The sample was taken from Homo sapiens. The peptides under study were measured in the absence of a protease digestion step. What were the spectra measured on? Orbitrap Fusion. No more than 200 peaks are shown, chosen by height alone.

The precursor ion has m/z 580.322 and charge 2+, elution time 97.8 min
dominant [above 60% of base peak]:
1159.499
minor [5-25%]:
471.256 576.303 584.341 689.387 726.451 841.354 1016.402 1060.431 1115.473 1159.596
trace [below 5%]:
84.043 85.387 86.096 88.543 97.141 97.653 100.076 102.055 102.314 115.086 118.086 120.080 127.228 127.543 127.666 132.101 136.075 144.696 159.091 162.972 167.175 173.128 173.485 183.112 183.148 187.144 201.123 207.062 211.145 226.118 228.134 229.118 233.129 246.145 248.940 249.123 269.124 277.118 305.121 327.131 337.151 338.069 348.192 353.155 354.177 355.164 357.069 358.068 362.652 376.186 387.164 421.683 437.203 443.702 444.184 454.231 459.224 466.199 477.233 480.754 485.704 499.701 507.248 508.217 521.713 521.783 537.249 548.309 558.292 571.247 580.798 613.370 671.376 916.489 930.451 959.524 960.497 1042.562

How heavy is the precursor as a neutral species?
1158.629 Da [(m/z − 1.00728) × 2].

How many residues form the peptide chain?
It has 10 residues.

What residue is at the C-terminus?
V (valine).

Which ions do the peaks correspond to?
118.09: y1; 246.15: y2; 471.26: y4; 584.34: y5; 959.52: y8; 201.12: b2; 348.19: b3; 477.23: b4; 576.30: b5; 689.39: b6; 1042.56: b9; 100.08: y1-H2O; 228.13: y2-H2O; 229.12: y2-NH3; 454.23: y4-NH3; 183.11: b2-H2O; 459.22: b4-H2O; 558.29: b5-H2O; 671.38: b6-H2O; 173.13: a2; 548.31: a5; 354.18: PQQ internal; 376.19: FEV internal; 84.04: immonium E-H2O; 86.10: immonium L/I; 102.06: immonium E; 120.08: immonium F

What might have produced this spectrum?
SLFEVLPQQV
Confidence in the match: 0.99

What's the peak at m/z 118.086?
m/z: 118.086 | Ion: y1 | Description: the last residue (V), charge 1+

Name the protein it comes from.
Utrophin (UTRN, P46939), residues 249 to 258.

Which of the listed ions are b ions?
b2, b3, b4, b5, b6 and b9.

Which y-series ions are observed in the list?
y1, y2, y4, y5 and y8.